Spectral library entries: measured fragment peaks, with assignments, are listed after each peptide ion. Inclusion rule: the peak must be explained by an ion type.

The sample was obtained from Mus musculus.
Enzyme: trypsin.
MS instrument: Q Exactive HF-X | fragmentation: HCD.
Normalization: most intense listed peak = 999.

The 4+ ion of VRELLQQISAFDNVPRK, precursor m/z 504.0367
147.11 213 y1
385.22 298 b3
400.27 665 y3
438.24 485 y7 2+
470.31 245 a4
473.76 221 y8 2+
498.31 999 b4
517.28 479 y9 2+
573.82 163 y10 2+
583.39 360 a5
611.39 908 b5
613.38 522 y5
728.40 547 y6
739.44 380 b6
867.50 390 b7
875.47 516 y7
946.50 170 y8
1033.53 326 y9
How sure: near certain